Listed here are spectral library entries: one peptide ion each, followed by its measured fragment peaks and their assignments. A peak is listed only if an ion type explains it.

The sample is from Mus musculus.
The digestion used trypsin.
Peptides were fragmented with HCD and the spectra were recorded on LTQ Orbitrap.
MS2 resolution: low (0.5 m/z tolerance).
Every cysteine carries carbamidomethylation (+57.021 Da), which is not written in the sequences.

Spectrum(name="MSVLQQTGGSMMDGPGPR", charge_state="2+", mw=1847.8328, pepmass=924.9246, Mz=np.array([201.09,219.09,255.17,272.11,300.17,318.16,329.10,403.23,409.21,426.19,431.19,466.26,483.32,484.26,541.28,559.36,598.28,669.27,687.30,729.33,730.32,860.46,947.43,948.39,1004.52,1005.41,1061.44,1062.48,1144.51,1162.55,1272.62,1273.59,1274.62,1290.60,1291.54,1400.64,1401.64,1402.60,1418.63,1419.58,1531.76,1532.73]), h=np.array([14,10,3,4,66,30,3,10,5,7,16,5,100,23,5,7,10,5,3,13,4,8,12,5,18,9,49,27,5,66,8,20,12,51,31,3,15,13,30,18,5,6]), assignment=["b2-H2O+","b2+","y2-NH3+","y2+","b3-H2O+","b3+","y3+","a4+","y4-NH3+","y4+","b4+","y5-NH3+","y5+","y5+ 13C","b5-H2O+","b5+","y6+","b6-H2O+","b6+","y7+","y7+ 13C","y8+","y9+","y9+ 13C","y10+","y10+ 13C","y11+","y11+ 13C","y12-H2O+","y12+","y13-H2O+","y13-NH3+","y13-NH3+ 13C","y13+","y13+ 13C","y14-H2O+","y14-NH3+","y14-NH3+ 13C","y14+","y14+ 13C","y15+","y15+ 13C"])
Confidence in the match: 99%